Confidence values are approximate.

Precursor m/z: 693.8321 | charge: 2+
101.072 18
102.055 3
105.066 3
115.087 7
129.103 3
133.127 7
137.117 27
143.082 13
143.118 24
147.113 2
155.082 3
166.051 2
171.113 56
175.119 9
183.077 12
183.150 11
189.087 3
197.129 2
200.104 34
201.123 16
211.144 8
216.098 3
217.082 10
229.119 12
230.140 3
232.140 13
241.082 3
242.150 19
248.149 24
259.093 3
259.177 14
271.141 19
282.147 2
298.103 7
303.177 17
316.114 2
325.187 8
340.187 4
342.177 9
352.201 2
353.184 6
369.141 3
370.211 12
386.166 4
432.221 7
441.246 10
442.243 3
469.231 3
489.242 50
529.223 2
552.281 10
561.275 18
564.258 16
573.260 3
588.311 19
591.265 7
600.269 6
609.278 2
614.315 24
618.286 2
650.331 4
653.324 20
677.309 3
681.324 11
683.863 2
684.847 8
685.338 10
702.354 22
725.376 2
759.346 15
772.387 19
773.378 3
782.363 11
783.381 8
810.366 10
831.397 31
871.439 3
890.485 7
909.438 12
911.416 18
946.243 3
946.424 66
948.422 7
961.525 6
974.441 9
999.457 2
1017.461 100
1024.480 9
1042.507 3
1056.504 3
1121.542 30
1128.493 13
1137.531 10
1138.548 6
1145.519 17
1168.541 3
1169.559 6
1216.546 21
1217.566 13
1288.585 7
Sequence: VAAQADENVGEAGR, probability 99%
Chemical formula: C55H91N19O23
Calculated monoisotopic mass: 1385.6535 Da
Mass error: -2.8 ppm
Bond coverage: 12 of 13
Protein's organism: Homo sapiens
Precursor neutral mass: 1385.650 Da
Annotation:
- Imm-Q, 101.07
- Imm-E, 102.06
- internal AA-CO, 115.09
- internal AA, 143.08
- a2, 143.12
- b2, 171.11
- y1, 175.12
- internal AQ, 200.10
- y2, 232.14
- b3, 242.15
- internal AAQ, 271.14
- internal ADE-H2O, 298.10
- y3, 303.18
- internal ADE, 316.11
- internal AAQA, 342.18
- b4-H2O, 352.20
- b4-NH3, 353.18
- b4, 370.21
- internal AQAD, 386.17
- y4, 432.22
- b5, 441.25
- y5, 489.24
- y11-H2O^2, 564.26
- y11^2, 573.26
- y6, 588.31
- y12-NH3^2, 600.27
- y7, 702.35
- y8, 831.40
- y9, 946.42
- y10-H2O, 999.46
- y10, 1017.46
- y11-NH3, 1128.49
- y11, 1145.52
- y12, 1216.55

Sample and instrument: The sample was prepared from Homo sapiens. Sample conditions: material: cultured cells; method: SILAC triplex (light, medium, heavy), Q Exactive HCD DDA; mixed cell types: embryonic stem cells, embryonic stem cell-derived MSC, bone marrow-derived MSC; extract: nuclear protein fraction; fraction: 1. Peptides were fragmented with HCD.